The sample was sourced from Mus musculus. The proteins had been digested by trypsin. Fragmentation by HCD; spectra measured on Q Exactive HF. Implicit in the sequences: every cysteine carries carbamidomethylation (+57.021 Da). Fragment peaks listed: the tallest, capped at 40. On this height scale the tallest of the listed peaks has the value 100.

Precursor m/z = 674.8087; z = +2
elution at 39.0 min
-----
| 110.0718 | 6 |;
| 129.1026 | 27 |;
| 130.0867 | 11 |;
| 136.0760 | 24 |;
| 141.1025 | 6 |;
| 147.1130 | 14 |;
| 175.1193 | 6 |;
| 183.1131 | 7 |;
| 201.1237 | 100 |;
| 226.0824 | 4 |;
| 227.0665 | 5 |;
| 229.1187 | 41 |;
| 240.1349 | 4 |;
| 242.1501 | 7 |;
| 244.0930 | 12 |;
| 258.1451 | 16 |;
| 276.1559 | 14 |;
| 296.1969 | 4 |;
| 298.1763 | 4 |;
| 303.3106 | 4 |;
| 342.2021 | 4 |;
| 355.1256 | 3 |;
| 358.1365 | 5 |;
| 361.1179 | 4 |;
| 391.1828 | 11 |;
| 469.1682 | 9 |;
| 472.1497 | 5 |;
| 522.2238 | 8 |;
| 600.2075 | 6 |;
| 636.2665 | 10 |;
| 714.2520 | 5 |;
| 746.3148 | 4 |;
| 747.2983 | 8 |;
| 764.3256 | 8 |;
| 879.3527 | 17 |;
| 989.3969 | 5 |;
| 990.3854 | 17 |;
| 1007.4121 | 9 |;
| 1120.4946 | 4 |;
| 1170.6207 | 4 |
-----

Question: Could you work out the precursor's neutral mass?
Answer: 1347.603 Da, from (m/z − 1.00728) × 2.

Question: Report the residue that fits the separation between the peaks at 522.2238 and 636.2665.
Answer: A difference of 114.0427 is observed; it matches asparagine (N), residue mass 114.0429.

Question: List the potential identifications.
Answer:
1. DLIQDQNMDEK (confident)

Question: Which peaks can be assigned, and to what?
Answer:
mz,ion
201.1237,a2
229.1187,b2
129.1026,y1-H2O
990.3854,y8-NH3
879.3527,y7
258.1451,y2-H2O
147.1130,y1
276.1559,y2
244.0930,internal-QD
130.0867,y1-NH3
391.1828,y3
636.2665,y5
1007.4121,y8
522.2238,y4
764.3256,y6
747.2983,y6-NH3
242.1501,internal-IQ
989.3969,y8-H2O
358.1365,internal-DQN
361.1179,internal-NMD
1120.4946,y9
746.3148,y6-H2O
342.2021,b3

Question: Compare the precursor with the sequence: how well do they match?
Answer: From the calculated m/z, 674.8061, an error of +3.9 ppm follows.

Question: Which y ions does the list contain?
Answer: y1, y2, y3, y4, y5, y6, y7, y8 and y9.

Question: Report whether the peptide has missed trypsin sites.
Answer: None present.